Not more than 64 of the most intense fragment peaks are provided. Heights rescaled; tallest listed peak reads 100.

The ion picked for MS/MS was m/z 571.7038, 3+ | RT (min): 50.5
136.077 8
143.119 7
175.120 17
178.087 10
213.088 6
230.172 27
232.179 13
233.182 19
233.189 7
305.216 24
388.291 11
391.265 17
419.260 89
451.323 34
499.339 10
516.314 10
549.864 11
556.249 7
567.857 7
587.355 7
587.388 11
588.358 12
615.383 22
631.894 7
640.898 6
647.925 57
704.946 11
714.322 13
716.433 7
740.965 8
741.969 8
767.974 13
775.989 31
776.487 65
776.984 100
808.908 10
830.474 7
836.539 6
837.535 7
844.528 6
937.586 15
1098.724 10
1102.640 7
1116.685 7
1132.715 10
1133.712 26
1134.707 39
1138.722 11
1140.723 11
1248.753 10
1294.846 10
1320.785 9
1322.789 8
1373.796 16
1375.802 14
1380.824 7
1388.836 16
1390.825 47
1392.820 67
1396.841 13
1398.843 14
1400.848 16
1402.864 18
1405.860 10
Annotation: 451.323 [y1+], 499.339 [y3++], 1098.724 [y4+], 549.864 [y4++], 1294.846 [y6+], 647.925 [y6++], 419.260 [b1+], 516.314 [b2+], 615.383 [b3+], 716.433 [b4+], 830.474 [b5+], 631.894 [b6++], 391.265 [a1+], 587.388 [a3+], 844.528 [internal PVTNK(+304.21)], 305.216 [whole tag]
Interpretation: (+304.21)-NPVTNK(+304.21)K(+304.21) (high)
Calculated mass: 1712.0766 Da; Mass error: +7.5 ppm; Matched intensity: 29%

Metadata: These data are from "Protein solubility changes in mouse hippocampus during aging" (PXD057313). Source species: Mus musculus. The study examines how protein solubility changes in the mouse hippocampus during aging, profiling soluble and insoluble protein fractions. Samples from different ages and fractions were labelled with 18-plex TMT, pooled, and fractionated by basic pH reverse phase chromatography, so each run holds all conditions. Conditions of this sample: run type: fraction series; material: hippocampus; fraction: 14. Digestion protease: trypsin. The instrument was Orbitrap Exploris 480, and the fragmentation method was HCD.